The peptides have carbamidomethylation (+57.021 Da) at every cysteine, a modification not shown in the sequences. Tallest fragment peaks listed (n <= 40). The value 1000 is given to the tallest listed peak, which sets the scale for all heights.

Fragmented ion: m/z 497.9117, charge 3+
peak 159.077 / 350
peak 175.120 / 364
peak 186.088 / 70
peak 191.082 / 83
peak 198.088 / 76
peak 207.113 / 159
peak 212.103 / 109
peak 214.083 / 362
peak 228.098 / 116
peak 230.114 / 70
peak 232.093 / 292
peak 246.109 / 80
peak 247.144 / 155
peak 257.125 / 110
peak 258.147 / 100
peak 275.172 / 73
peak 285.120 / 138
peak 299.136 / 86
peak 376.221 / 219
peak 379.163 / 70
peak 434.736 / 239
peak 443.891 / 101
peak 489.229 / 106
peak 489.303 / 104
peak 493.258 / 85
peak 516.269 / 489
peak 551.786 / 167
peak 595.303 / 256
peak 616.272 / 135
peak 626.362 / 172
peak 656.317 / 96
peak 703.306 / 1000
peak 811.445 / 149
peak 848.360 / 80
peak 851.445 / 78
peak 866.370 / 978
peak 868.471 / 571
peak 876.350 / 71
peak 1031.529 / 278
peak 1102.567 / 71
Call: SGSASAYGGQHLTQK
Probability: 0.99
Modifications: none; Formula: C62H98N20O23; Theoretical neutral mass: 1490.7114 Da; Precursor error: +1.3 ppm; Bond coverage: 10 of 14; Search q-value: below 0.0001; Order taken from the database: S1-S3, G9-Q10, Q14-K15
Explained peaks:
159.077: int. SA
186.088: int. GQ
212.103: int. TQ-H2O
214.083: b3-H2O
228.098: int. SAS-H2O
230.114: int. TQ
232.093: b3
246.109: int. SAS
258.147: y2-NH3
275.172: y2
285.120: b4-H2O
376.221: y3
379.163: int. SAYG
434.736: y8++
489.303: y4
516.269: y9++
551.786: y10++
595.303: y11++
626.362: y5
811.445: y7
848.360: b10-H2O
851.445: y8-NH3
866.370: b10
868.471: y8
1031.529: y9
1102.567: y10

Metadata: The analysed material came from Bombyx mori. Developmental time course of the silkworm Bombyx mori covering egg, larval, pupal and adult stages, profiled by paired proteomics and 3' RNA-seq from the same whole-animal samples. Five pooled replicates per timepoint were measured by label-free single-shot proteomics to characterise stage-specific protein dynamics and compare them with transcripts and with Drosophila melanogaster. The sample: material: whole animal; time: pupa, day 3 post-pupation; stage: pupa. Digestion protease: trypsin. The instrument was Orbitrap Exploris 480, and the fragmentation method was HCD.